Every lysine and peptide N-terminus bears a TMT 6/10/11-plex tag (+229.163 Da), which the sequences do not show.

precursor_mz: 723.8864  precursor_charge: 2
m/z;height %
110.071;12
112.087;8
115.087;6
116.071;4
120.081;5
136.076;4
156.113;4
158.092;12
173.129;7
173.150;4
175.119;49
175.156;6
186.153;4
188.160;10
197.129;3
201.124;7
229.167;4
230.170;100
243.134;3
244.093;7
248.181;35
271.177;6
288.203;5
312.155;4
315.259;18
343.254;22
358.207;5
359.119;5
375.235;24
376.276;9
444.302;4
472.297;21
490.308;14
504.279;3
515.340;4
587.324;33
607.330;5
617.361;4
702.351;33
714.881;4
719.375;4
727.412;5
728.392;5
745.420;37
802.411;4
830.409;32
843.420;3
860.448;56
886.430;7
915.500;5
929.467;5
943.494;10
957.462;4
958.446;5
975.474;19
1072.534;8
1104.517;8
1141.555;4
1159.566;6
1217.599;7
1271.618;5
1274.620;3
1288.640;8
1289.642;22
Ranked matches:
#1 LEN[+0.9840]DQIESLR, near certain
Formula: C58[13C]4H104N15[15N]O23 | Monoisotopic mass: 1445.7565 Da | Matched intensity: 75% | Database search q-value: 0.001 | Neutral mass: 1445.758 Da
Matched peaks: 112.087 [immonium R-17], 158.092 [y1-17], 173.129 [int(SL-28)], 175.119 [y1], 201.124 [int(SL)], 230.170 [tag ion], 243.134 [int(IE)], 244.093 [int(DQ)], 271.177 [y2-17], 288.203 [y2], 315.259 [a1], 343.254 [b1], 358.207 [y3-17], 359.119 [int(N[+0.9840]DQ)], 375.235 [y3], 444.302 [a2], 472.297 [b2], 504.279 [y4], 587.324 [b3], 617.361 [y5], 702.351 [b4], 714.881 [parent-18^2+], 727.412 [y6-18], 728.392 [y6-17], 745.420 [y6], 802.411 [a5], 830.409 [b5], 843.420 [y7-17], 860.448 [y7], 915.500 [a6], 943.494 [b6], 957.462 [y8-18], 958.446 [y8-17], 975.474 [y8], 1072.534 [b7], 1104.517 [y9], 1141.555 [b8-18], 1159.566 [b8]

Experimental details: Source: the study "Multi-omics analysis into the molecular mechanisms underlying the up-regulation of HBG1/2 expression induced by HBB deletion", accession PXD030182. The sample originates from Homo sapiens. The sample: strain: HUDEP2; material: cells; mixed conditions: wild type and HBB knockout. For digestion, trypsin was used. Spectra from LTQ Orbitrap, fragmentation method HCD.